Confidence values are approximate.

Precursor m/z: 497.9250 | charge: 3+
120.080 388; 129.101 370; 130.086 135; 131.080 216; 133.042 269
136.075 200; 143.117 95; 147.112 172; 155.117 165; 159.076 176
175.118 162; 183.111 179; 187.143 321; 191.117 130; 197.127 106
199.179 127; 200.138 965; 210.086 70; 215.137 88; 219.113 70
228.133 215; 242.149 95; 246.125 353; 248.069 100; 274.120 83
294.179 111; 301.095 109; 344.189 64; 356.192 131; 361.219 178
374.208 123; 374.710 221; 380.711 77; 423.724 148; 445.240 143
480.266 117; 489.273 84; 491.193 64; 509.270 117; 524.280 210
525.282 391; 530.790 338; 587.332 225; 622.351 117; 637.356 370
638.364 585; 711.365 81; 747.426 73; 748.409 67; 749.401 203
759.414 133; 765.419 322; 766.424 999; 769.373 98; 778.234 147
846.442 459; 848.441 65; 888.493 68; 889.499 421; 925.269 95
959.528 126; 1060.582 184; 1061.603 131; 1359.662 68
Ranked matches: {"ASC[Carbamidomethyl]ITISHIQSFK": "confident"}
Modifications: carbamidomethylation on C3 | Formula: C65H106N18O20S | Precursor mass error: -1.3 ppm | Backbone bonds with an ion: 10 of 12 | Protein's organism: Caenorhabditis elegans | Order not fixed by the main ion series: A1-S2, Q10-S11
Assignments: immonium F (120.080), y1-H2O (129.101), y1-NH3 (130.086), a2 (131.080), immonium C(cam) (133.042), y1 (147.112), b2 (159.076), y2 (294.179), b3-H2O (301.095), y7²⁺ (423.724), y8²⁺ (480.266), y4 (509.270), y9²⁺ (530.790), y10²⁺ (587.332), y5 (622.351), y6 (759.414), y7 (846.442), y8 (959.528)

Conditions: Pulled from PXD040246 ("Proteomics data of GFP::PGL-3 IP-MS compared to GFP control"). This sample is of Caenorhabditis elegans origin. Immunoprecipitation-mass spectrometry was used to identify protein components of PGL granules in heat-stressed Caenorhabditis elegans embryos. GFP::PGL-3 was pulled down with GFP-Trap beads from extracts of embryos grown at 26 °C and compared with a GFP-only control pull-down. Experimental condition: material: embryos; treatment: heat stress (26 °C); extract: GFP-Trap immunoprecipitation. The peptides come from proteins digested with trypsin. Setup: Orbitrap Exploris 480, HCD.